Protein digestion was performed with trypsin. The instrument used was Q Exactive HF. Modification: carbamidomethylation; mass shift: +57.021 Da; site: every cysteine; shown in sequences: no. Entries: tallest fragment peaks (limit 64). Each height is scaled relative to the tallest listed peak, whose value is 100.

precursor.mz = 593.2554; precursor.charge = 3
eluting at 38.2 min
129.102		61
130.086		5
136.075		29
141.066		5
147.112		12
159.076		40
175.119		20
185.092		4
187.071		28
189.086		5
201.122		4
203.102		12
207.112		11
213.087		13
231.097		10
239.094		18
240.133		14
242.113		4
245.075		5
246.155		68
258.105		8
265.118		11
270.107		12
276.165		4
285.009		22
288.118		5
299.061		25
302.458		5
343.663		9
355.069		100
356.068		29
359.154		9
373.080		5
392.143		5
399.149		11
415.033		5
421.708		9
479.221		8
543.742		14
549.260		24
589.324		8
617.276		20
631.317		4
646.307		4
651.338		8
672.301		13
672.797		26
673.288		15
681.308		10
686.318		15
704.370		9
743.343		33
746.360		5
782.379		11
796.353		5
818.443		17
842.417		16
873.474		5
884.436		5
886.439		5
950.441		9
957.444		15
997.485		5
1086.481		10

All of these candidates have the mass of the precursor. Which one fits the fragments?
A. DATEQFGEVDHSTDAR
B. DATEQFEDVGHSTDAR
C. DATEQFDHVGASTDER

B
b and y ions with a match: 12 for A, 17 for B and 8 for C.

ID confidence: 0.90
Peak annotations: 159.08 [a2]; 175.12 [y1]; 187.07 [b2]; 189.09 [internal ST]; 203.10 [internal TE-CO]; 213.09 [internal TE-H2O]; 231.10 [internal TE]; 245.08 [internal ED]; 246.16 [y2]; 270.11 [b3-H2O]; 288.12 [b3]; 343.66 [y6^2]; 359.15 [internal TEQ]; 392.14 [internal FED]; 399.15 [b4-H2O]; 421.71 [y8^2]; 479.22 [y9^2]; 543.74 [y10^2]; 549.26 [y5]; 617.28 [y11^2]; 672.30 [y12-H2O^2]; 672.80 [y12-NH3^2]; 681.31 [y12^2]; 686.32 [y6]; 743.34 [y7]; 796.35 [y14^2]; 842.42 [y8]; 957.44 [y9]; 1086.48 [y10]